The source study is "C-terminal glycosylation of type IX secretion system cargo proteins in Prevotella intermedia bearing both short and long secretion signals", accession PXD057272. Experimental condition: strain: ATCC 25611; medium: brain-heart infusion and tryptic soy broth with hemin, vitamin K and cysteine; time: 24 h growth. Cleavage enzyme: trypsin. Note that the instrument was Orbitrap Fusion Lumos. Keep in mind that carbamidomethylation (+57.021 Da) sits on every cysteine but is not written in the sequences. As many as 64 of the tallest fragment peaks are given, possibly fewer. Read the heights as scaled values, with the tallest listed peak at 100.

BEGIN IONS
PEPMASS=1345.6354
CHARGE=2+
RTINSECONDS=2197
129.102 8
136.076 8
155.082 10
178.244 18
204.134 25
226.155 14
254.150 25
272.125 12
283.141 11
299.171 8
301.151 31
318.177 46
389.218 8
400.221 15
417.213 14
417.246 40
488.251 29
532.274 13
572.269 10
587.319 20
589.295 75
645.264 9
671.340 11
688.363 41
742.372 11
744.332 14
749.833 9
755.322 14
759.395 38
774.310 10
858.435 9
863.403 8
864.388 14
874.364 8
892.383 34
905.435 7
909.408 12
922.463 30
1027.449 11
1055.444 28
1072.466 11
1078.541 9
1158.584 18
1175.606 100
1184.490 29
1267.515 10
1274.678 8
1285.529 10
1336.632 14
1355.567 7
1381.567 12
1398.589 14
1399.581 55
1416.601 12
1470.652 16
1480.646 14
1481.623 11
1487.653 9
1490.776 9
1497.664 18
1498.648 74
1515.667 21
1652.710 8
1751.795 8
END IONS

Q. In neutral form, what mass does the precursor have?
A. It comes to 2689.256 Da, via (m/z − 1.00728) × 2.

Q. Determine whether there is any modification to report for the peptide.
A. No, none to report.

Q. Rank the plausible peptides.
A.
- QGIETNEHYETNVPGVYAVGDVNGK, 99%

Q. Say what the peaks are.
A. {"1175.606": "y12", "589.295": "y6", "1498.648": "b13-NH3", "1399.581": "b12-NH3", "318.177": "y3", "688.363": "y7", "417.246": "y4", "759.395": "y8", "892.383": "b8-NH3", "301.151": "y3-NH3", "922.463": "y9", "488.251": "internal-PGVYA", "1184.490": "b10-NH3", "1055.444": "b9-NH3", "254.150": "internal-VPG", "204.134": "y2", "1515.667": "b13", "587.319": "internal-PGVYAV", "1158.584": "y12-NH3", "1497.664": "b13-H2O", "400.221": "y4-NH3", "755.322": "b7-NH3", "1398.589": "b12-H2O", "1336.632": "prec-H2O(2+)", "417.213": "internal-PGVY", "532.274": "y5", "1416.601": "b12", "272.125": "internal-VGD", "909.408": "b8", "742.372": "y8-NH3", "1072.466": "b9", "671.340": "y7-NH3", "572.269": "y6-NH3", "1285.529": "b11-NH3", "155.082": "internal-PG", "749.833": "b13-NH3(2+)", "129.102": "y1-H2O", "1274.678": "y13", "1751.795": "b16-NH3", "136.076": "Imm-Y", "1652.710": "b15-NH3", "299.171": "b3", "905.435": "y9-NH3"}

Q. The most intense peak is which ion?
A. At m/z 1175.606 the ion is y12, which denotes the last 12 residues (PGVYAVGDVNGK), charge 1+.

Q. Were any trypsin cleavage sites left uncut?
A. There are none.

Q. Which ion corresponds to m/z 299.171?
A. The m/z 299.171 peak is b3, meaning the first 3 residues (QGI), charge 1+.